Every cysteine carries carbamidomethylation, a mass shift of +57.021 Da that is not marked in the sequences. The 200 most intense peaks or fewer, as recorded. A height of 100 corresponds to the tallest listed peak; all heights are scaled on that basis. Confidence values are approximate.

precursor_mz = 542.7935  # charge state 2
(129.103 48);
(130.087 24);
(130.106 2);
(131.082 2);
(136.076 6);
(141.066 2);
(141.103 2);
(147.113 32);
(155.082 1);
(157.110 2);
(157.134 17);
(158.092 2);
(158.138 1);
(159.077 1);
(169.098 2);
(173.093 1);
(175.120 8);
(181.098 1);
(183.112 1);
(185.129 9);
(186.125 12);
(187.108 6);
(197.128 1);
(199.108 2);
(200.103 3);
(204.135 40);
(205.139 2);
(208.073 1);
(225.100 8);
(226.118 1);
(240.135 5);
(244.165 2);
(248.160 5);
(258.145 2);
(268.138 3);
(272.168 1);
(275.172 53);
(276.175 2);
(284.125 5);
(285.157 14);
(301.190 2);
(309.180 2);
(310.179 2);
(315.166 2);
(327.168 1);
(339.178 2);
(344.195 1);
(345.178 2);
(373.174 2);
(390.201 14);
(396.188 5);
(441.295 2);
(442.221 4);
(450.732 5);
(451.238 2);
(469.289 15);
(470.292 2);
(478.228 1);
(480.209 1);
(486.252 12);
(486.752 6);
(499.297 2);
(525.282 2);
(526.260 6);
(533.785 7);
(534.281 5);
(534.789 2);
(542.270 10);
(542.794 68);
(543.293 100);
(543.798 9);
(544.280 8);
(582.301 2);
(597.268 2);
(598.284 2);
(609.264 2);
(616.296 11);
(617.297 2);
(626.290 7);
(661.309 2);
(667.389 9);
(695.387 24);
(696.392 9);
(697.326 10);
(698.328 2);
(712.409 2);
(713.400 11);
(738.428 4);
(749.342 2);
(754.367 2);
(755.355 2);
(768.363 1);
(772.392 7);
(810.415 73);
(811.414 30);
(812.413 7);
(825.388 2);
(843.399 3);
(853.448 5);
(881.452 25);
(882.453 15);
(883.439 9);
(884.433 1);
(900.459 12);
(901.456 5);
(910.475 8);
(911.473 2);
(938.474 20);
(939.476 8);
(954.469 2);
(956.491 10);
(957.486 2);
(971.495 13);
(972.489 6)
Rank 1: LAQRPEN(deam)AGK
How sure: 99%
Competing matches: nothing close
Modifications: deamidation on N7
Mass error: +4.8 ppm
Backbone bonds with an ion: 8 of 9
Neutral mass: 1083.572 Da
Residues whose order the peaks leave open: P5-E6
Peak identities: 147.11 = y1; 204.14 = y2; 275.17 = y3; 390.20 = y4; 616.30 = y6; 772.39 = y7; 900.46 = y8; 450.73 = y8(2+); 971.50 = y9; 486.25 = y9(2+); 185.13 = b2; 469.29 = b4; 695.39 = b6; 810.42 = b7; 881.45 = b8; 938.47 = b9; 129.10 = y1-H2O; 130.09 = y1-NH3; 186.13 = y2-H2O; 187.11 = y2-NH3; 258.15 = y3-NH3; 373.17 = y4-NH3; 598.28 = y6-H2O; 883.44 = y8-NH3; 442.22 = y8-NH3(2+); 954.47 = y9-NH3; 157.13 = a2; 441.30 = a4; 667.39 = a6; 910.48 = a9; 533.79 = precursor-H2O(2+); 542.79 = precursor(2+); 200.10 = internal-AQ; 130.11 = y1-H2O isotope; 158.14 = a2 isotope; 205.14 = y2 isotope; 276.18 = y3 isotope; 451.24 = y8(2+) isotope; 470.29 = b4 isotope; 486.75 = y9(2+) isotope; 617.30 = y6 isotope; 696.39 = b6 isotope; 811.41 = b7 isotope; 812.41 = b7 2nd isotope; 882.45 = b8 isotope; 901.46 = y8 isotope; 911.47 = a9 isotope; 939.48 = b9 isotope

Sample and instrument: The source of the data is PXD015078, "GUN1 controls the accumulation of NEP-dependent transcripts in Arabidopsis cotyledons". Organism of origin: Arabidopsis thaliana. The sample: strain: Col-0; genotype: wild type; material: seedlings (cotyledons); treatment: none (no lincomycin); time: 6 days after sowing; extract: soluble protein fraction. Proteins were digested with trypsin. Which instrument? Q Exactive.